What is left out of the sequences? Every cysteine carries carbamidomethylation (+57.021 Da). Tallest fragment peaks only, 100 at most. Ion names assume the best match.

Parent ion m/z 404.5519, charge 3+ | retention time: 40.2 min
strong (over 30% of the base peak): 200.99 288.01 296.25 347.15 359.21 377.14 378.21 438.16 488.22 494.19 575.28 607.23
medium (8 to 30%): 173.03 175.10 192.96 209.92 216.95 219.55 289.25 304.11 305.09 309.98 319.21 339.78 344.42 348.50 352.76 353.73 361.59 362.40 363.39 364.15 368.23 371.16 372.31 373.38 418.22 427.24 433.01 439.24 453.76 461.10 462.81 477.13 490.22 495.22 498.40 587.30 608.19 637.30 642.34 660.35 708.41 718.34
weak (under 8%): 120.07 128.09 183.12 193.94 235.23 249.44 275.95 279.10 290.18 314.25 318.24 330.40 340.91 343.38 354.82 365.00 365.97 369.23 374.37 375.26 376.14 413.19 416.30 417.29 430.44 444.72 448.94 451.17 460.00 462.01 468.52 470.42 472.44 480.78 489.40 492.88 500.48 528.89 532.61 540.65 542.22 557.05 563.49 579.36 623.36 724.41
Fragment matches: 175.10 -> y1; 359.21 -> y3; 488.22 -> y4; 575.28 -> y5; 361.59 -> y6^2; 490.22 -> b4; 637.30 -> b5; 319.21 -> b5^2; 724.41 -> b6; 427.24 -> b7^2; 462.81 -> b8^2; 371.16 -> b3-H2O; 288.01 -> y5^2 or y2; 489.40 -> y4 iso1
Proposed sequence: M(ox)KLTFSEAIR
Confidence in the match: 99%
Runners-up: n/a
Molecular formula: C53H90N14O16S
Calculated monoisotopic mass: 1210.6380 Da
Precursor error: -3.4 ppm
Backbone bonds with an ion: 6 of 9
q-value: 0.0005

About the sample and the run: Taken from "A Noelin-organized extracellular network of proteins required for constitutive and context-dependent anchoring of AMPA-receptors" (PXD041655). Organisms in this study: Mus musculus and Rattus norvegicus. The study asks how secreted Noelin (olfactomedin) proteins organize an extracellular network that anchors AMPA-type glutamate receptors. Solubilized brain membrane fractions from wild-type and Noelin knockout mice were affinity-purified with antibodies against Noelin-1, a His tag or the AMPA receptor subunits GluA1-4, and the co-purified proteins were identified by mass spectrometry. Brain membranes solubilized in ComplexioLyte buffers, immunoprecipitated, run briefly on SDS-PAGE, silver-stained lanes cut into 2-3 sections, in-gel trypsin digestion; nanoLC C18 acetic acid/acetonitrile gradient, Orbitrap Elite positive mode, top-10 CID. Sample conditions: method: Orbitrap Elite, nanoLC-MS/MS, CID top-10, positive; genotype: Noelin-1/2/3 triple knockout; treatment: affinity purification with anti-GluA1-4 antibody mix. The digesting enzyme was trypsin. Fragmentation type: CID. The fragment scans are low resolution (about ±0.5 m/z).